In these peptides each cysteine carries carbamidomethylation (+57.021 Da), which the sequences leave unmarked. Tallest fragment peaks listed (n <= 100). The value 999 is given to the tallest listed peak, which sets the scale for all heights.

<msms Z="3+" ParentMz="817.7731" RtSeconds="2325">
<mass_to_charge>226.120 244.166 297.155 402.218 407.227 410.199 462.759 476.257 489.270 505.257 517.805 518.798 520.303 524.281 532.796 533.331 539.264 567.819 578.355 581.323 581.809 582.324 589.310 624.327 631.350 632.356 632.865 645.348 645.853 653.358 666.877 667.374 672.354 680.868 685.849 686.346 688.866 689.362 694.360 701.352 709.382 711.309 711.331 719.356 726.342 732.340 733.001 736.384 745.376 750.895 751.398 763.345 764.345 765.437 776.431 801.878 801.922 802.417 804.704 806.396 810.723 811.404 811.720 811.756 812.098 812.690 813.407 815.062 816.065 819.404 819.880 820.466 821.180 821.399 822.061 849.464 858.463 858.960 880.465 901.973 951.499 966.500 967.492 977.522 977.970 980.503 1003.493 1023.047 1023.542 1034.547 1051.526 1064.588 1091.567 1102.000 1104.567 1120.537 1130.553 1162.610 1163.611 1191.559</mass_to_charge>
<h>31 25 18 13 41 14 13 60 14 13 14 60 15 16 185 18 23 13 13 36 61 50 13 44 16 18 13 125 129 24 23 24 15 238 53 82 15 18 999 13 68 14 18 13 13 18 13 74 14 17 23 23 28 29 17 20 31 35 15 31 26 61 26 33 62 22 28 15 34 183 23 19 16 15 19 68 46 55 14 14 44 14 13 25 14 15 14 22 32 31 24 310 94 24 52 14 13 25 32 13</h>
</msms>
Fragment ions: 244.166 [y2+], 407.227 [y3+], 520.303 [y4+], 736.384 [y6+], 849.464 [y7+], 977.522 [y8+], 489.270 [y8++], 1034.547 [y9+], 1091.567 [y10+], 1162.610 [y11+], 581.809 [y11++], 694.360 [y13++], 750.895 [y14++], 402.218 [b3+], 539.264 [b4+], 765.437 [b6+], 880.465 [b7+], 951.499 [b8+], 476.257 [b8++], 1064.588 [b9+], 532.796 [b9++], 581.323 [b10++], 645.348 [b11++], 680.868 [b12++], 709.382 [b13++], 801.922 [b15++], 858.463 [b16++], 901.973 [b17++], 966.500 [b18++], 1023.047 [b19++], 1104.567 [b20++], 631.350 [y5-H2O+], 719.356 [y6-NH3+], 685.849 [y13-NH3++], 524.281 [b9-NH3++], 672.354 [b12-NH3++], 811.756 [parent-H2O+++], 812.098 [parent-NH3+++], 297.155 [PQA internal], 645.853 [b11++ isotope], 686.346 [y13-NH3++ isotope], 751.398 [y14++ isotope], 802.417 [b15++ isotope], 858.960 [b16++ isotope], 1023.542 [b19++ isotope], 1163.611 [y11+ isotope]
Peptide call: LKCHILDALPQAGGQLSELYPK
Reliability: secure, 99%
PTMs: only the fixed ones; Formula: C110H179N29O32S; Calculated mass: 2450.2992 Da

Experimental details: Biological source: Flavobacterium sp. F52. Experimental condition: material: whole cells; medium: minimal A medium with glucose. The protease here was trypsin. Source instrument: Orbitrap Fusion.